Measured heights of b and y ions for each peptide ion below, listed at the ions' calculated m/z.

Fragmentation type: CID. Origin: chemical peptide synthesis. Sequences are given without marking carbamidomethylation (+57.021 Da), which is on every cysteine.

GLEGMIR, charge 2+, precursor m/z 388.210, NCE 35
* 171.11 | 435 <b2>
* 175.12 | 81 <y1>
* 288.20 | 88 <y2>
* 300.16 | 187 <b3>
* 303.16 | 148 <y5++>
* 357.18 | 27 <b4>
* 359.70 | 8 <y6++>
* 419.24 | 62 <y3>
* 476.26 | 572 <y4>
* 488.22 | 51 <b5>
* 601.30 | 35 <b6>
* 605.31 | 999 <y5>

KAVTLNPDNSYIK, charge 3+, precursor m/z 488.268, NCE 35
* 147.11 | 9 <y1>
* 200.14 | 15 <b2>
* 212.13 | 1 <y3++>
* 257.17 | 21 <b5++>
* 260.20 | 16 <y2>
* 299.21 | 53 <b3>
* 312.67 | 5 <y5++>
* 314.19 | 207 <b6++>
* 362.72 | 6 <b7++>
* 370.18 | 1 <y6++>
* 400.26 | 109 <b4>
* 418.71 | 999 <y7++>
* 420.23 | 100 <b8++>
* 423.26 | 15 <y3>
* 475.73 | 182 <y8++>
* 510.29 | 24 <y4>
* 513.34 | 213 <b5>
* 520.77 | 7 <b10++>
* 532.27 | 11 <y9++>
* 582.80 | 27 <y10++>
* 602.30 | 11 <b11++>
* 624.34 | 116 <y5>
* 627.38 | 397 <b6>
* 632.33 | 9 <y11++>
* 658.85 | 61 <b12++>
* 667.85 | 16 <y12++>
* 724.44 | 2 <b7>
* 739.36 | 25 <y6>
* 836.41 | 321 <y7>
* 839.46 | 3 <b8>
* 950.46 | 4 <y8>
* 1203.60 | 2 <b11>

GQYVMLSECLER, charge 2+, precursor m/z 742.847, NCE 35
* 304.16 | 119 <y2>
* 349.15 | 192 <b3>
* 397.18 | 18 <y6++>
* 417.25 | 83 <y3>
* 448.22 | 187 <b4>
* 519.24 | 13 <y8++>
* 568.78 | 45 <y9++>
* 577.28 | 484 <y4>
* 579.26 | 236 <b5>
* 650.31 | 279 <y10++>
* 692.34 | 573 <b6>
* 706.32 | 376 <y5>
* 714.34 | 37 <y11++>
* 779.38 | 155 <b7>
* 793.35 | 999 <y6>
* 906.43 | 563 <y7>
* 908.42 | 125 <b8>
* 1037.48 | 817 <y8>
* 1068.45 | 59 <b9>
* 1136.54 | 273 <y9>
* 1181.53 | 128 <b10>
* 1299.61 | 165 <y10>
* 1310.58 | 161 <b11>